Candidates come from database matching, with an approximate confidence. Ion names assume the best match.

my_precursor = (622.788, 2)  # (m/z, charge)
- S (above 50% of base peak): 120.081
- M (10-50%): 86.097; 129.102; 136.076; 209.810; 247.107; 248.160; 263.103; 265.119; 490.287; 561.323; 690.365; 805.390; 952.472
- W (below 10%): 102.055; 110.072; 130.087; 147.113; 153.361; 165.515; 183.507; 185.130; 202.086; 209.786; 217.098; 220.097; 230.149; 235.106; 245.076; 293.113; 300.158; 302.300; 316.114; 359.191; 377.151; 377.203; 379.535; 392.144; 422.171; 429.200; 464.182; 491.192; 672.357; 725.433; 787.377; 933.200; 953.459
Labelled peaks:
86.097  immonium L/I
102.055  a1
120.081  immonium F
129.102  y1-H2O
130.087  y1-NH3
136.076  immonium Y
147.113  y1
185.130  internal-AL
230.149  y2-H2O
235.106  internal-FD-CO
245.076  internal-DE
248.160  y2
263.103  internal-FD
265.119  a2
293.113  b2
316.114  internal-DEA
359.191  y3-H2O
377.203  y3
392.144  internal-FDE
422.171  b3-H2O
429.200  internal-DEAL
490.287  y4
561.323  y5
672.357  y6-H2O
690.365  y6
787.377  y7-H2O
805.390  y7
Candidates, best first:
* EYFDEALETK: 99%
Monoisotopic mass: 1243.5608 Da; Explained intensity: 76%; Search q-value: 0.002

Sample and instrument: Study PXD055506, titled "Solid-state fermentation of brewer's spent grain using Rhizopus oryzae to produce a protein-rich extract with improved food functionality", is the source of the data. The study's record names Hordeum vulgare and Rhizopus arrhizus. The sample: treatment: solid-state fermentation with Rhizopus oryzae; material: brewer's spent grain. Peptides were generated by digestion with trypsin. Note that the data were acquired on Q Exactive HF with HCD fragmentation.